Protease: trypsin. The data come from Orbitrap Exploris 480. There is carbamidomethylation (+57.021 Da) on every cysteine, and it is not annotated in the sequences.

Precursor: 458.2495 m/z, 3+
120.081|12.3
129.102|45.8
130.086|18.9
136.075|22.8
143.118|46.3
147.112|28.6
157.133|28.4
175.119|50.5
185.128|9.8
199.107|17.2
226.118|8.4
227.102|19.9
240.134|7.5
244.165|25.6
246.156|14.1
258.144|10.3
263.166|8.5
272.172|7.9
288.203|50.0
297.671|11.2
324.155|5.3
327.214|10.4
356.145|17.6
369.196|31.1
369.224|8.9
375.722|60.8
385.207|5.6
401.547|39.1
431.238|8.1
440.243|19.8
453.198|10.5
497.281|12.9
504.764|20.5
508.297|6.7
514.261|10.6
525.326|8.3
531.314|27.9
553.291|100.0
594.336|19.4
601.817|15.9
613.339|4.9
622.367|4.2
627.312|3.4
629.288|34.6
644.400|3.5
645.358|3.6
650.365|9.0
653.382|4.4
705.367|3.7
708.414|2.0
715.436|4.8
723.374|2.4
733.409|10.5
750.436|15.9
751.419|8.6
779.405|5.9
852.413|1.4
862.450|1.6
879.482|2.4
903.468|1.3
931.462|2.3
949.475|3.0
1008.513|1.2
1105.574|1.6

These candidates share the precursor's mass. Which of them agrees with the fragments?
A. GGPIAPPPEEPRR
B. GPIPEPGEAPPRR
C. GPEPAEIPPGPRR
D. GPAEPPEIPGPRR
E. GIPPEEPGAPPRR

E

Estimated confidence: very high, 99%
Peak annotations: y1 at 175.119; y4 at 525.326; y4(2+) at 263.166; y6 at 653.382; y7 at 750.436; y7(2+) at 375.722; y8 at 879.482; y8(2+) at 440.243; y9 at 1008.513; y9(2+) at 504.764; y10 at 1105.574; y10(2+) at 553.291; y10(3+) at 369.196; y11(2+) at 601.817; y11(3+) at 401.547; y4-NH3 at 508.297; y7-NH3 at 733.409; y8-NH3 at 862.450; y8-H2O(2+) at 431.238; a2 at 143.118; internal-PGA at 226.118; internal-PPE at 324.155; internal-PEE at 356.145; internal-PPEE at 453.198